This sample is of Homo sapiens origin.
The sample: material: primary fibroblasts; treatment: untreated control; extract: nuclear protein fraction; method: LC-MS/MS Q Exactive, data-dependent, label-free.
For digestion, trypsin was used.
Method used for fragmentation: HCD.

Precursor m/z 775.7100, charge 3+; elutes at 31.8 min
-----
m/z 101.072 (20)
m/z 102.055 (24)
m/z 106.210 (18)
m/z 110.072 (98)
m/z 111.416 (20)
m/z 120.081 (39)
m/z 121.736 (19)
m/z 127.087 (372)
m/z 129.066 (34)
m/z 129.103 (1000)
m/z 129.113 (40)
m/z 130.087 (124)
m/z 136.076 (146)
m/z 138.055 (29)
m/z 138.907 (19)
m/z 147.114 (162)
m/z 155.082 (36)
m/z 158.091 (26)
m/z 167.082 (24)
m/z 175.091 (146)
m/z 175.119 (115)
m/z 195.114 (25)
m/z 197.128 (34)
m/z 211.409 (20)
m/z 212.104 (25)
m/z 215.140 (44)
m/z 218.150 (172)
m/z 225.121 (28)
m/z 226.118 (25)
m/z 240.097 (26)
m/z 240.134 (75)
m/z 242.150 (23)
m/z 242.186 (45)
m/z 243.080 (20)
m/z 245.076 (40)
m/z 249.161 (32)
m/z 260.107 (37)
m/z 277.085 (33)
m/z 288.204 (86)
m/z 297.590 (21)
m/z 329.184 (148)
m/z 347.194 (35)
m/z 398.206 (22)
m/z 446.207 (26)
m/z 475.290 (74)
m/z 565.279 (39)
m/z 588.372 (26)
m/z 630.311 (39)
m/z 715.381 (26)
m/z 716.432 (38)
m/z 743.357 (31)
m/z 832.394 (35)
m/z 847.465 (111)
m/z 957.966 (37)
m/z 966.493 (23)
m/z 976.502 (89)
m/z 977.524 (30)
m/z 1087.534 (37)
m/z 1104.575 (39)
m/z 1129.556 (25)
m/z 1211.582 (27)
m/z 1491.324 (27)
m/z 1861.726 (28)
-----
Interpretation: AMKDEEKM[+15.9949]ELQEMQLKEAK
Chance of being right: 50%
Not ruled out: AMKDEEKM[+15.9949]EIQEMQLKEAK 50%
The sequence fits with Ile and with Leu.
Measured neutral mass: 2324.108 Da
Fragment matches under the best match: 101.072 immonium Q, 102.055 immonium E, 129.103 y1-H2O, 130.087 y1-NH3, 147.114 y1, 175.091 a2, 218.150 y2, 329.184 y3-H2O, 347.194 y3, 446.207 b4, 475.290 y4, 588.372 y5, 716.432 y6, 832.394 b7, 847.465 y7, 1087.534 y9-NH3, 1104.575 y9